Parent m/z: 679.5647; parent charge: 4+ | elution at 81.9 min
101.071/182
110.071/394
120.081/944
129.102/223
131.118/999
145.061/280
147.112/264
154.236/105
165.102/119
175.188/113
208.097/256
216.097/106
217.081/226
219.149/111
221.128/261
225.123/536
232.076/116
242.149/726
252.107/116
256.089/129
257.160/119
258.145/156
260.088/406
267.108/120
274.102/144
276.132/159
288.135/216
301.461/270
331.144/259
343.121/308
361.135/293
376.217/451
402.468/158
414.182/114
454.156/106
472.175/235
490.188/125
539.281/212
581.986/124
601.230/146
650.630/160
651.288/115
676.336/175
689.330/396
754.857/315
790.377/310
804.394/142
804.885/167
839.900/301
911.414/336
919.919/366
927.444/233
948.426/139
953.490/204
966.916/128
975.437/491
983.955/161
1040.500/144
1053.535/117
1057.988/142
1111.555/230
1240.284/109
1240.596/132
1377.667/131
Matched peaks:
101.071: imm(Q)
110.071: imm(H)
120.081: imm(F)
129.102: y1-H2O
145.061: internal-SG
147.112: y1
216.097: internal-QS
217.081: internal-DT
225.123: b2-NH3
232.076: internal-C(cam)A
242.149: b2
252.107: internal-HN
257.160: y2-H2O
258.145: y2-NH3
260.088: internal-SGD
267.108: internal-HE
274.102: internal-GDT
276.132: internal-FQ
331.144: internal-C(cam)AV
361.135: internal-SGDT
376.217: y3
539.281: y4
651.288: y22++++
676.336: y5
689.330: y11++
754.857: y12++
790.377: y6
804.394: y13++
839.900: y14++
911.414: y15-NH3++
919.919: y15++
927.444: y7
975.437: y16-NH3++
983.955: y16++
1111.555: y9
1240.596: y10
1377.667: y11
Possible identities:
1) LQSGDTFQC(cam)AVMHEALHNHYTQK: 99%
Chemical formula: C116H175N35O37S2
Monoisotopic mass: 2714.2330 Da
Cleavages seen: 16 of 22
Protein match: IgG heavy chain (IGHG, L8B180)
Protein positions: 434-456
Species: Sus scrofa
Order not fixed by the main ion series: S3-F7, A15-L16, T21-Q22

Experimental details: The sample is from Sus scrofa domesticus. For digestion, trypsin was used. The measurements used Q Exactive HF as the mass spectrometer and HCD for fragmentation.